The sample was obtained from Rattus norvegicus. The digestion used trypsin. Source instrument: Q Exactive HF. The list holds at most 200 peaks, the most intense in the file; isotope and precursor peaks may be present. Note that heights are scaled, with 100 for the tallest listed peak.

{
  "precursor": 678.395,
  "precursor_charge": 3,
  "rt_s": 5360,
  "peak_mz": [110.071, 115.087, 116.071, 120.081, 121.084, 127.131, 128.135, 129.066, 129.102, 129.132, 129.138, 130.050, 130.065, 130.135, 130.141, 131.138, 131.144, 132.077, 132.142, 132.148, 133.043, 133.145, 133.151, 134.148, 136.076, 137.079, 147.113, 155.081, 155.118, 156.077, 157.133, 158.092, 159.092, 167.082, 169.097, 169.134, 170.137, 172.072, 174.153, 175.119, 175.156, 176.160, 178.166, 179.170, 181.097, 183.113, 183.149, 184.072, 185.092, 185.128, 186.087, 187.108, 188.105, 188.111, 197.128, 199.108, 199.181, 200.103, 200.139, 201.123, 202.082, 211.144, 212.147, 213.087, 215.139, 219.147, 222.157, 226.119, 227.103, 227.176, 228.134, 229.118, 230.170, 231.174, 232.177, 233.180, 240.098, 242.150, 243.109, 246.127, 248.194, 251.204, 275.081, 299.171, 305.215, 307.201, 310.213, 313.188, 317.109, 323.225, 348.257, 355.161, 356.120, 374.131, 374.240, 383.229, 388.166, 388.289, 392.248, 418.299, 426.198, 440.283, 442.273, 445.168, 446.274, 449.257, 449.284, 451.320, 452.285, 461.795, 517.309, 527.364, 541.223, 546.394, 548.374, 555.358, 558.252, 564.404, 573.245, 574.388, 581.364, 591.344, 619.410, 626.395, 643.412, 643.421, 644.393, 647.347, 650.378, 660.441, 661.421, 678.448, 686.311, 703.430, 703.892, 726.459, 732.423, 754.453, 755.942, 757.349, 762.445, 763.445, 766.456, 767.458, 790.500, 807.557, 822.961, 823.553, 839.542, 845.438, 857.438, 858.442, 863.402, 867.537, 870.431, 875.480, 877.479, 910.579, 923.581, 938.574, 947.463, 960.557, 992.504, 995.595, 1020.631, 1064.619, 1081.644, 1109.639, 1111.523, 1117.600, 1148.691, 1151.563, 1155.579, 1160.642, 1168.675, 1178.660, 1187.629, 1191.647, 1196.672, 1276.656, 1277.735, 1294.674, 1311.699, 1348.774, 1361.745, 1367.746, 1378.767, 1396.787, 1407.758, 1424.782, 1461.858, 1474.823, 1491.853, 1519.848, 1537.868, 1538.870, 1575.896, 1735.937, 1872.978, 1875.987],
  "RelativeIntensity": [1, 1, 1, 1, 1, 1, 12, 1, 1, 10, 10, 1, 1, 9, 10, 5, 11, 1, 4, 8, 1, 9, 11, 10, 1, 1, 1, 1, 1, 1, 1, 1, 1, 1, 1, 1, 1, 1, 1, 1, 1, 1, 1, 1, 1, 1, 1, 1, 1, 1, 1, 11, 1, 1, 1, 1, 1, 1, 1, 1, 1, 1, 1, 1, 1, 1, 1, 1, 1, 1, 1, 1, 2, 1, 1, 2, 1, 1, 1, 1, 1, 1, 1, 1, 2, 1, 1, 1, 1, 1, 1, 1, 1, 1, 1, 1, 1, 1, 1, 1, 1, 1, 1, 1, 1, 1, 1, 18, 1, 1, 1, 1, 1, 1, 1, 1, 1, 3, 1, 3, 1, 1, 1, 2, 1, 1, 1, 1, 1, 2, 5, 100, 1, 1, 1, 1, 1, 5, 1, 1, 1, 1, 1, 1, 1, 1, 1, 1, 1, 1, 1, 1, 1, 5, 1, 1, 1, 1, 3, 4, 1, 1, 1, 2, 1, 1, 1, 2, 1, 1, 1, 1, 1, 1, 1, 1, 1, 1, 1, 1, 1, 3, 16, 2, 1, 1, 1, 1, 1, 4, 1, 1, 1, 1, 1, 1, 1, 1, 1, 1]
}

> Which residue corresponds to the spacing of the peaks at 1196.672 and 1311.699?
Here the gap is 115.027, a match for aspartate (D) with its residue mass of 115.027.

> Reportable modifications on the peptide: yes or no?
Yes, record a TMTpro tag on the N-terminus.

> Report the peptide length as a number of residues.
17 residues in total.

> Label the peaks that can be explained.
Imm-H 110.071; reporter ion 127.131; reporter ion 128.135; internal AG 129.066; reporter ion 129.132; reporter ion 129.138; reporter ion 130.135; reporter ion 130.141; reporter ion 131.138; reporter ion 131.144; reporter ion 132.142; reporter ion 132.148; reporter ion 133.145; reporter ion 133.151; reporter ion 134.148; internal IA-CO 157.133; y2-H2O 169.097; internal PV-CO 169.134; internal PV-CO iso1 170.137; internal GN 172.072; internal LP-CO 183.149; internal NS-H2O 184.072; internal IA 185.128; y2 187.108; y2 iso1 188.111; internal PV 197.128; internal LI-CO 199.181; internal AQ 200.103; internal DL-CO 201.123; internal NS 202.082; internal LP 211.144; internal LP iso1 212.147; internal LI 227.176; internal DL 229.118; internal QL 242.150; internal AGN 243.109; cleaved tag 305.215; internal LPV 310.213; internal IAQ 313.188; internal NSD 317.109; internal GNSD 374.131; y4 383.229; b1 442.273; a2 527.364; b2 555.358; b3 626.395; b10-H2O(2+) 647.347; b11-H2O(2+) 703.892; a4 726.459; b4 754.453; a5 839.542; b5 867.537; a6 910.579; b6 938.574; b7 995.595; a8 1081.644; b8 1109.639; a9 1168.675; b9-H2O 1178.660; b9 1196.672; b10-NH3 1294.674; b10 1311.699; a11 1396.787; b11 1424.782; b12-H2O 1519.848; b12 1537.868; b12 iso1 1538.870

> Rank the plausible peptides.
(tmtpro)-HIAQLAGNSDLILPVPA
Match confidence: 99%

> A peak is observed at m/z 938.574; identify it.
m/z 938.574 = b6; the first 6 residues (HIAQLA), charge 1+.

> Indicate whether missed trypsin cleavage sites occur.
No missed cleavages.

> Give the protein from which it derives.
Gamma-enolase (Eno2, P07323), residues 133 to 149.